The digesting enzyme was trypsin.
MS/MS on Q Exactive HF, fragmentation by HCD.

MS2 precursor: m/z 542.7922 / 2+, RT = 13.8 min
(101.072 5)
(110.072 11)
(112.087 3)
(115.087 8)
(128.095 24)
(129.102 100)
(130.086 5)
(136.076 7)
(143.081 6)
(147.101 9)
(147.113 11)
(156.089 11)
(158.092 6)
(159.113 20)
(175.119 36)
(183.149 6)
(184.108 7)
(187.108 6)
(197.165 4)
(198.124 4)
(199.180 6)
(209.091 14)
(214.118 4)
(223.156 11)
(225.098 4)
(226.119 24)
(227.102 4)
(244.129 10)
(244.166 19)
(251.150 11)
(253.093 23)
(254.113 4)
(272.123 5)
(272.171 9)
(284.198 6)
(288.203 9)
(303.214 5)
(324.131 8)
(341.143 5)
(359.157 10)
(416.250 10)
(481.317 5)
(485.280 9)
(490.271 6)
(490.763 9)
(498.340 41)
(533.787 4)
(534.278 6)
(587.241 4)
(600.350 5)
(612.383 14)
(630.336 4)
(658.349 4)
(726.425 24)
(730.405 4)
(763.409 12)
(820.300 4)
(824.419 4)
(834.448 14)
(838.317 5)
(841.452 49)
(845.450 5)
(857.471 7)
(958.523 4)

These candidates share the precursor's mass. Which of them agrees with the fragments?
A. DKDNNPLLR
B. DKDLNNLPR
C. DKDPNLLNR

The peptide is DKDNNPLLR (A). Counting the matched b and y ions gives 10 for A, 7 for B and 6 for C.

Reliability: confident
Labelled peaks:
175.119 → y1
288.203 → y2
498.340 → y4
612.383 → y5
726.425 → y6
841.452 → y7
485.280 → y8++
244.129 → b2
359.157 → b3
587.241 → b5
158.092 → y1-NH3
481.317 → y4-NH3
824.419 → y7-NH3
226.119 → b2-H2O
227.102 → b2-NH3
341.143 → b3-H2O
533.787 → precursor-H2O++
534.278 → precursor-NH3++
112.087 → immonium R-NH3
Further peaks fit a co-eluting peptide: DHAYASGIRP, 2+, precursor 543.77. Ions: b2 253.093, y2 272.171, b3 324.131, y6 600.350, y7 763.409, y8 834.448